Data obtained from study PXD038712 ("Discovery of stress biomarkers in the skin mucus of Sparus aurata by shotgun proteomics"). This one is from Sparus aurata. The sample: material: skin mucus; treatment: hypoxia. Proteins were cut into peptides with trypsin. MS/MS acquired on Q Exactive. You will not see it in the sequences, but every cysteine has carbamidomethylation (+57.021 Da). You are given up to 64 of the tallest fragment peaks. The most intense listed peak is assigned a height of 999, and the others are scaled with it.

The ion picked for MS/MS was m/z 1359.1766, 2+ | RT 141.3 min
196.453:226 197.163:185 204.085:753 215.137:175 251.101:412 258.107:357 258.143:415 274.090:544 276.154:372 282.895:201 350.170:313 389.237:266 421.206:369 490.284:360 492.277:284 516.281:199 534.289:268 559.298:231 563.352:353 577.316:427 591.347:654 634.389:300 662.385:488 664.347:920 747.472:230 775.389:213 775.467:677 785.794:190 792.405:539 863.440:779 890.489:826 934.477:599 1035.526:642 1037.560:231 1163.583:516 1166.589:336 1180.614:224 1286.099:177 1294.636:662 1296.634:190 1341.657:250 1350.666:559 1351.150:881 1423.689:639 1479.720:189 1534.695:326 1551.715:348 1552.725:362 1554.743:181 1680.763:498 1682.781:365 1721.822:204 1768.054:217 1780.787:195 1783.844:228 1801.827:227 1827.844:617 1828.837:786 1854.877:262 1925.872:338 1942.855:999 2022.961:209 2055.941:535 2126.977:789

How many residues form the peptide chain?
Residues: 24.

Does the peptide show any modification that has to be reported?
No modification to report.

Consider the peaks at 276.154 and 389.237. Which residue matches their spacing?
Observed difference: 113.083. Matching residue: leucine or isoleucine (L/I). Residue mass: 113.084.

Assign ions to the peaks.
y2 (276.154), y3 (389.237), y4 (490.284), y5 (577.316), y6 (664.347), y7 (792.405), y8 (863.440), y9 (934.477), y10 (1035.526), y11 (1163.583), y14 (1551.715), y15 (1680.763), y16 (1827.844), y17 (1942.855), y18 (2055.941), y19 (2126.977), b4 (492.277), b5 (591.347), b6 (662.385), b7 (775.467), b8 (890.489), b9 (1037.560), b12 (1423.689), b13 (1554.743), b15 (1783.844), b16 (1854.877), b23 2+ (1286.099), y2-H2O (258.143), y14-NH3 (1534.695), a5 (563.352), a6 (634.389), a7 (747.472), internal-TL (215.137), internal-SY (251.101), internal-EQ (258.107), internal-SYV (350.170), internal-SYVA (421.206), y14 13C (1552.725), y16 13C (1828.837)

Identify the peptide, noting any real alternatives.
KLSYVALDFEQEMQTAAQSSTLEK - 99%

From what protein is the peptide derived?
Actin, non-muscle 6.2 (LOC115581364, A0A671UDE5), residues 215 to 238 (not unique: other genes encoding it, 1).

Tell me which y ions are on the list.
y2, y3, y4, y5, y6, y7, y8, y9, y10, y11, y14, y15, y16, y17, y18 and y19.

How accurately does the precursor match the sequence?
That is an error of +4.4 ppm, since the calculated m/z is 1359.1706.

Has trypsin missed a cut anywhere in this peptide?
Cleavage did not occur after K1; the total is 1.